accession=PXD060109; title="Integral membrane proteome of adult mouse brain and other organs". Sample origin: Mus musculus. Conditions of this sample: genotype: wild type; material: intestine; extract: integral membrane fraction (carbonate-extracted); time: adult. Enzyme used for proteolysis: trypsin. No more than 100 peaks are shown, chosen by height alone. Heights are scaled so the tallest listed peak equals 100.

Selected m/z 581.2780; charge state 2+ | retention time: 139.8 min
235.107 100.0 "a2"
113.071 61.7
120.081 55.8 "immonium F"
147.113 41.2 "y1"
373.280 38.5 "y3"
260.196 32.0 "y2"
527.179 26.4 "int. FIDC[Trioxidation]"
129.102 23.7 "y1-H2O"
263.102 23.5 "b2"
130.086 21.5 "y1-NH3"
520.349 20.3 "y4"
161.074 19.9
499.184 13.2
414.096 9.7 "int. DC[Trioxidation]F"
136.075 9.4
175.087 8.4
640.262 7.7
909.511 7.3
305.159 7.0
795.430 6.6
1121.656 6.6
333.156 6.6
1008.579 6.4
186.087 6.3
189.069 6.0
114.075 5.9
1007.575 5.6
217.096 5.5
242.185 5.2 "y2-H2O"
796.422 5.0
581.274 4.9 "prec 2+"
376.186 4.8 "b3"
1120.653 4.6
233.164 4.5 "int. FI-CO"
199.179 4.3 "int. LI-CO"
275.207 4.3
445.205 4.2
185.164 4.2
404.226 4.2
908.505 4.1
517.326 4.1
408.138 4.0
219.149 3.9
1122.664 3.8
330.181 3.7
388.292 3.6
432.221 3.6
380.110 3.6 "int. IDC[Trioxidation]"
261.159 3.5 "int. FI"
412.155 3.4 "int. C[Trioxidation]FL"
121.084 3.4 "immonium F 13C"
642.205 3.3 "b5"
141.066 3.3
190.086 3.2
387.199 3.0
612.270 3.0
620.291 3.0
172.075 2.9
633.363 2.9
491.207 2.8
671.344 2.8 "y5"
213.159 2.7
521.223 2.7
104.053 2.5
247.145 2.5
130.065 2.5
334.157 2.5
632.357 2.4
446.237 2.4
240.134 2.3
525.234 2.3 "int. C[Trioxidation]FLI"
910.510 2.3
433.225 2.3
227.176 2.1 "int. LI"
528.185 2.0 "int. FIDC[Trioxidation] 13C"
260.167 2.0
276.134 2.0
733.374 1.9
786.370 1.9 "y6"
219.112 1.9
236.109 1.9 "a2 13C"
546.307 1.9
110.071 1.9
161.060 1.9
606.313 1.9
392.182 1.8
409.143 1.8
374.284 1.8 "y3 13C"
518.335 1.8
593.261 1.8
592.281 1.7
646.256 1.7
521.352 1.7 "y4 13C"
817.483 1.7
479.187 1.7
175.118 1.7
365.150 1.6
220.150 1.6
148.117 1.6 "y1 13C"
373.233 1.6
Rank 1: DFIDC[Trioxidation]FLIK
Probability: 90%
Modified residues: trioxidation on C5
Molecular formula: C53H80N10O17S
Monoisotopic mass: 1160.5424 Da
Cleavages seen: 7 of 8
Observed mass: 1160.541 Da
Order taken from the database: D1-F2